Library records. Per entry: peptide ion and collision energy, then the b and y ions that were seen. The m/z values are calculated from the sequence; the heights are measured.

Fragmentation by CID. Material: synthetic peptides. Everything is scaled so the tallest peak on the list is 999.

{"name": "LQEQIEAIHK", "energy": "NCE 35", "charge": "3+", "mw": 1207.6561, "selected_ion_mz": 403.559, "mz_values": [142.5895, 147.1128, 199.1315, 234.6501, 242.1499, 284.1717, 355.7134, 371.1925, 397.2558, 419.7427, 468.2929, 484.2640, 499.2511, 531.7825, 548.2933, 597.3355, 612.3351, 710.4196, 741.3777], "intensity_values": [33, 89, 22, 133, 300, 100, 278, 155, 744, 11, 311, 999, 278, 155, 422, 233, 255, 22, 22], "ann": ["y2++", "y1", "y3++", "y4++", "b2", "y2", "y6++", "b3", "y3", "y7++", "y4", "y8++", "b4", "b9++", "y9++", "y5", "b5", "y6", "b6"]}

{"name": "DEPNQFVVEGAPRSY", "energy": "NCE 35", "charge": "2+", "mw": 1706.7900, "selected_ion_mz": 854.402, "mz_values": [522.2671, 584.2311, 593.3042, 650.3256, 683.8411, 720.3493, 731.2995, 732.3675, 763.8654, 779.3682, 796.8888, 830.3679, 878.4366, 929.4363, 977.5051, 1058.4789, 1115.5004, 1124.5735, 1186.5375, 1252.6321, 1463.7278], "intensity_values": [519, 30, 60, 200, 10, 20, 50, 999, 20, 200, 20, 90, 230, 100, 120, 100, 40, 90, 360, 20, 10], "ann": ["y4", "b5", "y5", "y6", "y12++", "b13++", "b6", "y13++", "b14++", "y7", "y14++", "b7", "y8", "b8", "y9", "b9", "b10", "y10", "b11", "y11", "y13"]}

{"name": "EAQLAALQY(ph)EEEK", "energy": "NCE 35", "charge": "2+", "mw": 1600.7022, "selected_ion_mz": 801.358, "mz_values": [276.1554, 329.1456, 405.1980, 442.2296, 513.2667, 534.2406, 545.2286, 580.7472, 584.3038, 637.2892, 697.3879, 701.3185, 736.8371, 777.2703, 825.4465, 905.3288, 1018.4129, 1068.4762, 1089.4500, 1160.4871, 1197.5188, 1273.5712, 1326.5613, 1455.6039], "intensity_values": [20, 60, 30, 40, 150, 90, 10, 20, 190, 60, 240, 130, 40, 500, 90, 390, 729, 70, 999, 480, 50, 140, 40, 60], "ann": ["y2", "b3", "y3", "b4", "b5", "y4", "y8++", "y9++", "b6", "y10++", "b7", "y11++", "y12++", "y5", "b8", "y6", "y7", "b9", "y8", "y9", "b10", "y10", "b11", "b12"]}

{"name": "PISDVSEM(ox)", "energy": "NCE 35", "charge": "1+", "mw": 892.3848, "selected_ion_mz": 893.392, "mz_values": [295.0958, 298.1761, 382.1279, 413.2031, 481.1963, 512.2715, 596.2232, 599.3035, 683.2552, 728.3461, 796.3393], "intensity_values": [40, 110, 130, 699, 130, 869, 100, 360, 370, 999, 20], "ann": ["y2", "b3", "y3", "b4", "y4", "b5", "y5", "b6", "y6", "b7", "y7"]}

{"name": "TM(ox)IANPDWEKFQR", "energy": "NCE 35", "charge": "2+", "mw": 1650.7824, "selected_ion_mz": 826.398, "mz_values": [249.0903, 362.1744, 433.2115, 450.2459, 547.2545, 553.2749, 578.3409, 610.2964, 645.8149, 702.3569, 707.3835, 759.3342, 893.4628, 945.4135, 1008.4897, 1074.4561, 1105.5425, 1202.5510, 1219.5854, 1290.6226, 1403.7067, 1477.6780], "intensity_values": [59, 118, 59, 118, 118, 59, 176, 59, 147, 206, 88, 118, 353, 29, 59, 59, 999, 88, 323, 147, 88, 29], "ann": ["b2", "b3", "b4", "y3", "b5", "y8++", "y4", "y9++", "y10++", "y11++", "y5", "b7", "y6", "b8", "y7", "b9", "y8", "b10", "y9", "y10", "y11", "b12"]}

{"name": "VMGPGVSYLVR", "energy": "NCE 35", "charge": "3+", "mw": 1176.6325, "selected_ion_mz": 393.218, "mz_values": [175.1190, 231.1162, 274.1874, 275.6710, 288.1376, 319.1870, 368.7213, 385.1904, 387.2714, 442.2119, 445.7584, 474.2691, 539.7893, 541.2803, 550.3348, 628.3123, 637.3668], "intensity_values": [60, 289, 48, 12, 36, 72, 24, 277, 999, 120, 24, 722, 229, 48, 24, 48, 24], "ann": ["y1", "b2", "y2", "y4++", "b3", "y5++", "y6++", "b4", "y3", "b5", "y8++", "y9++", "y10++", "b6", "y4", "b7", "y5"]}

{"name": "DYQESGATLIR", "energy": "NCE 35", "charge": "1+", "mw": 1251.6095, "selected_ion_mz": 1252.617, "mz_values": [630.3933, 717.4254, 751.2893, 846.4680, 852.3370, 974.5266, 1137.5898], "intensity_values": [20, 160, 10, 10, 10, 20, 999], "ann": ["y6", "y7", "b7", "y8", "b8", "y9", "y10"]}

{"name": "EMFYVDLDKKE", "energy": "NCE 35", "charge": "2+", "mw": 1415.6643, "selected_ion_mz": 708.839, "mz_values": [261.0904, 276.1554, 404.2504, 408.1588, 423.7320, 505.2637, 519.2773, 571.2221, 578.7979, 632.3614, 635.3128, 644.3181, 670.2905, 747.3883, 785.3174, 846.4567, 898.4015, 1009.5201, 1013.4285, 1141.5234, 1156.5885, 1269.6184], "intensity_values": [162, 270, 864, 243, 27, 189, 216, 270, 702, 756, 243, 702, 297, 999, 270, 945, 135, 891, 405, 108, 324, 54], "ann": ["b2", "y2", "y3", "b3", "y7++", "y8++", "y4", "b4", "y9++", "y5", "b10++", "y10++", "b5", "y6", "b6", "y7", "b7", "y8", "b8", "b9", "y9", "b10"]}

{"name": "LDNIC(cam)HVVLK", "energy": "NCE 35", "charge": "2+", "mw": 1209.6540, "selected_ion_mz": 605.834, "mz_values": [229.1183, 260.1969, 343.1612, 359.2653, 377.1711, 378.2153, 426.7053, 434.7573, 456.2453, 458.3337, 476.2395, 491.7787, 532.7815, 549.2922, 595.3926, 616.2759, 753.3348, 755.4233, 852.4033, 868.5073, 951.4717, 982.5502, 1064.5558, 1097.5771], "intensity_values": [40, 120, 160, 100, 20, 10, 10, 30, 60, 110, 30, 999, 110, 210, 160, 20, 60, 669, 160, 150, 300, 100, 310, 20], "ann": ["b2", "y2", "b3", "y3", "b6++", "y6++", "b7++", "y7++", "b4", "y4", "b8++", "y8++", "b9++", "y9++", "y5", "b5", "b6", "y6", "b7", "y7", "b8", "y8", "b9", "y9"]}

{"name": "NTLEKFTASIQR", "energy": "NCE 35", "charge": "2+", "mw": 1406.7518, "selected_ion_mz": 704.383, "mz_values": [303.1775, 329.1819, 338.1928, 411.7271, 416.2616, 453.2400, 458.2245, 496.7560, 503.2936, 540.2958, 553.2980, 574.3307, 586.3195, 596.8379, 617.3273, 647.3617, 675.3784, 733.3879, 822.4468, 834.4356, 905.4727, 950.5418, 992.5048, 1079.5844, 1105.5887, 1233.6473], "intensity_values": [210, 10, 20, 20, 270, 30, 20, 50, 769, 40, 20, 549, 350, 420, 130, 949, 929, 500, 999, 260, 390, 20, 120, 10, 130, 130], "ann": ["y2", "b3", "y6++", "y7++", "y3", "b8++", "b4", "b9++", "y4", "y9++", "b10++", "y5", "b5", "y10++", "b11++", "y11++", "y6", "b6", "y7", "b7", "b8", "y8", "b9", "y9", "b10", "b11"]}

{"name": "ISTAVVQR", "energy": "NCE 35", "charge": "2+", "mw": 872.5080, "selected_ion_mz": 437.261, "mz_values": [175.1190, 201.1234, 303.1775, 337.2032, 373.2082, 402.2459, 472.2766, 501.3144, 571.3450, 572.3515, 673.3992, 699.4036, 760.4312], "intensity_values": [158, 421, 210, 315, 158, 736, 263, 579, 105, 368, 999, 105, 210], "ann": ["y1", "b2", "y2", "y6++", "b4", "y3", "b5", "y4", "b6", "y5", "y6", "b7", "y7"]}

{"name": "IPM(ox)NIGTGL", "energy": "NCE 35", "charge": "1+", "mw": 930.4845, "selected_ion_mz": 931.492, "mz_values": [290.1711, 347.1925, 358.1795, 460.2766, 472.2224, 574.3195, 585.3065, 642.3279, 721.3549, 743.3756, 800.3971, 818.4077], "intensity_values": [10, 30, 50, 80, 649, 90, 999, 210, 210, 250, 220, 729], "ann": ["y3", "y4", "b3", "y5", "b4", "y6", "b5", "b6", "y7", "b7", "b8", "y8"]}

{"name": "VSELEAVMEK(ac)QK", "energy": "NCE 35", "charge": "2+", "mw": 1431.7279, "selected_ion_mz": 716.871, "mz_values": [275.1714, 316.1503, 429.2344, 445.2769, 502.7577, 558.2770, 559.2997, 574.3195, 623.8210, 629.3141, 643.8185, 667.3370, 705.3600, 728.3825, 804.4284, 859.4230, 875.4655, 988.4656, 1004.5081, 1117.5922, 1158.5710, 1246.6348, 1286.6296], "intensity_values": [30, 40, 90, 360, 10, 180, 40, 669, 110, 350, 10, 30, 999, 310, 460, 410, 529, 290, 330, 100, 160, 30, 280], "ann": ["y2", "b3", "b4", "y3", "y8++", "b5", "y9++", "y4", "y10++", "b6", "b11++", "y11++", "y5", "b7", "y6", "b8", "y7", "b9", "y8", "y9", "b10", "y10", "b11"]}

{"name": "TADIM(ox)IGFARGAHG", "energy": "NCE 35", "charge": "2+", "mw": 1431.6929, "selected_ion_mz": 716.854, "mz_values": [213.0982, 288.1190, 341.1568, 401.2031, 443.2381, 497.2579, 516.7558, 548.2385, 568.2950, 573.2979, 630.8113, 661.3225, 666.3299, 679.3377, 772.3849, 865.4124, 885.4689, 1032.5044, 1092.5507, 1220.6093], "intensity_values": [69, 172, 69, 69, 34, 172, 172, 103, 241, 723, 413, 207, 69, 655, 999, 34, 517, 344, 103, 344], "ann": ["y2", "b3", "y4", "b4", "y9++", "y5", "y10++", "b5", "y6", "y11++", "y12++", "b6", "y13++", "b13++", "y8", "b8", "y9", "y10", "b10", "b12"]}